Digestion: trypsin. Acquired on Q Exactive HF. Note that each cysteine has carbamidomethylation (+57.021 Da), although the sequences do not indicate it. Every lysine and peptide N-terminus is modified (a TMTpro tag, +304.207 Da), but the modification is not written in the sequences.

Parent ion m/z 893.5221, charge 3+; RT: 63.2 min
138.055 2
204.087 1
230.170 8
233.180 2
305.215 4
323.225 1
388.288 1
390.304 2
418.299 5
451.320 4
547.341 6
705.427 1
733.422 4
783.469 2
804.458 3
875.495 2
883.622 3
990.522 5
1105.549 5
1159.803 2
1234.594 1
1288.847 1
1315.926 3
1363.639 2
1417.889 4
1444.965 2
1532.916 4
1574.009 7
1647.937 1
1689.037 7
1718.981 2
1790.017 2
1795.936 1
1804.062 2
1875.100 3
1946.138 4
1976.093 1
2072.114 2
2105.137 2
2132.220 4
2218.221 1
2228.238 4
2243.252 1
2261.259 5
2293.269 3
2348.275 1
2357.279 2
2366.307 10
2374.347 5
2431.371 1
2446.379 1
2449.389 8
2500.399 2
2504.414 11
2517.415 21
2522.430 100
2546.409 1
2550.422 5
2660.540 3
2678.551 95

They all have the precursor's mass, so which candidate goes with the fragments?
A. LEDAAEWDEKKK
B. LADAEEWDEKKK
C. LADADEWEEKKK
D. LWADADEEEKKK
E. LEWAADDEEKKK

Option: E; peptide: LEWAADDEEKKK. Count of matched b and y ions: 15 for A, 12 for B, 12 for C, 12 for D and 22 for E.

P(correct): 99%
Ions assigned: 451.320 -> y1 | 883.622 -> y2 | 1315.926 -> y3 | 1444.965 -> y4 | 1574.009 -> y5 | 1689.037 -> y6 | 1804.062 -> y7 | 1875.100 -> y8 | 1946.138 -> y9 | 2132.220 -> y10 | 2261.259 -> y11 | 418.299 -> b1 | 547.341 -> b2 | 733.422 -> b3 | 804.458 -> b4 | 875.495 -> b5 | 990.522 -> b6 | 1105.549 -> b7 | 1234.594 -> b8 | 1363.639 -> b9 | 1795.936 -> b10 | 2228.238 -> b11 | 2243.252 -> y11-H2O | 390.304 -> a1 | 705.427 -> a3 | 2678.551 -> precursor | 305.215 -> whole tag